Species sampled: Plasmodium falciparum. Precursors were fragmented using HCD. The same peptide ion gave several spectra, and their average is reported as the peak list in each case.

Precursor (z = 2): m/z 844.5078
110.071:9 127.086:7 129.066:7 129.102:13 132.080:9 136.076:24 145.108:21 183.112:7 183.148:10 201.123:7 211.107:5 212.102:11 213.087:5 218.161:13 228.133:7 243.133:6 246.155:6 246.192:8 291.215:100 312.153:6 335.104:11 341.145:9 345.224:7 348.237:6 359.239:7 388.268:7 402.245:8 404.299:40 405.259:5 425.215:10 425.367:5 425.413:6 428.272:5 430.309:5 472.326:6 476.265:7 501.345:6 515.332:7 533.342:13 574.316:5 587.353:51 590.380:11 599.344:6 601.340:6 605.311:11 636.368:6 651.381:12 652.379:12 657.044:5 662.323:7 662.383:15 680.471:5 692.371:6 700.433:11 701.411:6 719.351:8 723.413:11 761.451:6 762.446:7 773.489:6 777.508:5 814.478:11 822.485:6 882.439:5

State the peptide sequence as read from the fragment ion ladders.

Precursor: m/z 844.5078; charge: 2+; neutral mass: 1687.001 Da.

In the y series, reading runs from the C-terminus and begins at water plus a proton (19.018):
y1 291.215: +272.197 = K(+144.10)
y2 404.299: +113.084 = L/I
y3 533.342: +129.043 = E
y4 662.383: +129.041 = E
y5 761.451: +99.068 = V
MH+ minus the last y ion: 926.56 = a stretch that the mass alone does not identify

Stepping through the b ions from the N-terminus, beginning from a proton (1.007):
b1 246.155: +245.148 = T with the terminal +144.10
b2 359.239: +113.084 = L/I
b3 472.326: +113.087 = L/I
b4 587.353: +115.027 = D
b5 700.433: +113.080 = L/I
b6 814.478: +114.045 = N

From b 814.478, y 761.451 and the neutral mass: 113.09 = L/I

Peptide match (+144.10)-TLIDLNIVEEIK(+144.10); calc. mass 1687.001 Da. These steps cannot tell L from I.

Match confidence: confident
Labelled peaks: whole tag 145.11 | a1 218.16 | internal-LN 228.13 | internal-EI 243.13 | b1 246.16 | y1 291.22 | b2 359.24 | y2 404.30 | b3 472.33 | y3-H2O 515.33 | y3 533.34 | b4 587.35 | y4 662.38 | b5 700.43 | y5 761.45 | b6 814.48